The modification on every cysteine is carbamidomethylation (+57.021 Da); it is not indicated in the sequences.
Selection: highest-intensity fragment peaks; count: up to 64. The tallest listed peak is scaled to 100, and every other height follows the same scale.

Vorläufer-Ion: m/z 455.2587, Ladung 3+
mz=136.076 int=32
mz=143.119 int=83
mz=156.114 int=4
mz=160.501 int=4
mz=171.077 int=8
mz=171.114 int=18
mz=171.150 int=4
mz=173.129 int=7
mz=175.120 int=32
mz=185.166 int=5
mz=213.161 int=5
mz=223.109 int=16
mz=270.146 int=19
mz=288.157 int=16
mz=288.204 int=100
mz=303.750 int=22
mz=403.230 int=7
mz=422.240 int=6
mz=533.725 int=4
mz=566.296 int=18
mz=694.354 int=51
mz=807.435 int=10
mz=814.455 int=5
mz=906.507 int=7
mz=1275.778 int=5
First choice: GISTVVLGAYDLR - confident
Chemical formula: C61H102N16O19 | Calculated mass: 1362.7507 Da | Bonds covered: 8 of 12 | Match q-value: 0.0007 | From protein: Azurocidin (AZU1, A0A3Q2HZX9) | Protein positions: 75-87 | Organism: Equus caballus | Specificity: one end was not made by the enzyme | Residues the ladder does not order: G1-I2, S3-V5, G8-A9
Interpreted peaks: 136.076 is imm(Y), 143.119 is a2, 171.114 is b2, 175.120 is y1, 185.166 is internal-VL-CO, 213.161 is internal-VL, 270.146 is internal-STV-H2O, 288.157 is internal-STV, 288.204 is y2, 403.230 is y3, 566.296 is y4, 694.354 is y6, 807.435 is y7, 906.507 is y8

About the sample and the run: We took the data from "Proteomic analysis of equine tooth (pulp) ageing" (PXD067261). Source organism: Equus caballus. Label-free proteomics of horse cheek tooth dental pulp to characterise protein changes with ageing and dental disease. Teeth came from mature adult, old healthy and diseased (apical infection) horses, with old healthy teeth as age-matched controls for disease. Sample conditions: material: dental pulp of cheek tooth; extract: guanidine hydrochloride extract. The peptides come from proteins digested with trypsin. Mass spectrometer: Q Exactive HF.